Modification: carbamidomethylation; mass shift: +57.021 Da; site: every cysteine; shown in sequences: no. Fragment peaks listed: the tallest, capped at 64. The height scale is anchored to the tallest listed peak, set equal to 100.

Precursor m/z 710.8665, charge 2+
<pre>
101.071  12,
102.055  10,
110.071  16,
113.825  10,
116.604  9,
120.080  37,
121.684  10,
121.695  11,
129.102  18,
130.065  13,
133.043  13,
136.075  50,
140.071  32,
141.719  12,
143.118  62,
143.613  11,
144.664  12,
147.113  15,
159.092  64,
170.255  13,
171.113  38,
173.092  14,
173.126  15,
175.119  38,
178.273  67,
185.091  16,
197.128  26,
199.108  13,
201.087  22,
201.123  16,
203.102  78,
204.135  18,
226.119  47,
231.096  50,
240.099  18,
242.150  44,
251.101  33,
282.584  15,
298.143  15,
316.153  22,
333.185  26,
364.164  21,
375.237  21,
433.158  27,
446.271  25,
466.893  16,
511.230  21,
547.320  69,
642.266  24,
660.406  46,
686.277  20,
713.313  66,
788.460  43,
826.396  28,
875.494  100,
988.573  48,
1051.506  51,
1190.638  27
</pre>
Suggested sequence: TESDLSQLTASIR
ID confidence: very strong, 99%
Mods: none | Formula: C58H101N17O24 | Theoretical neutral mass: 1419.7205 Da | Precursor mass error: -1.5 ppm | Explained intensity: 36% | Bond coverage: 9 of 12 | Protein: Filamin-C (FLNC, Q14315) | Taxon: Homo sapiens | Neutral mass: 1419.718 Da | Stretches of unproven order: T1-E2, S3-D4, S11-I12
Fragment matches:
<pre>
101.071  12 immonium Q,
102.055  10 immonium E,
110.071  16 ?,
113.825  10 ?,
116.604  9 ?,
120.080  37 ?,
121.684  10 ?,
121.695  11 ?,
129.102  18 ?,
130.065  13 ?,
133.043  13 ?,
136.075  50 ?,
140.071  32 ?,
141.719  12 ?,
143.118  62 ?,
143.613  11 ?,
144.664  12 ?,
147.113  15 ?,
159.092  64 ?,
170.255  13 ?,
171.113  38 ?,
173.092  14 ?,
173.126  15 ?,
175.119  38 y1,
178.273  67 ?,
185.091  16 ?,
197.128  26 ?,
199.108  13 ?,
201.087  22 ?,
201.123  16 ?,
203.102  78 a2,
204.135  18 ?,
226.119  47 ?,
231.096  50 b2,
240.099  18 ?,
242.150  44 ?,
251.101  33 ?,
282.584  15 ?,
298.143  15 ?,
316.153  22 internal-SDL,
333.185  26 ?,
364.164  21 ?,
375.237  21 y3,
433.158  27 b4,
446.271  25 y4,
466.893  16 ?,
511.230  21 ?,
547.320  69 y5,
642.266  24 ?,
660.406  46 y6,
686.277  20 ?,
713.313  66 ?,
788.460  43 y7,
826.396  28 ?,
875.494  100 y8,
988.573  48 y9,
1051.506  51 ?,
1190.638  27 y11
</pre>

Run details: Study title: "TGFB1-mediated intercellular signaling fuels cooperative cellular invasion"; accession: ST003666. Sample from Homo sapiens. Recorded for this sample: material: conditioned medium; strain: follower subpopulation. Digestion enzyme: trypsin. The fragmentation method was HCD, and the measurements were made on Thermo Orbitrap Fusion Lumos Tribrid.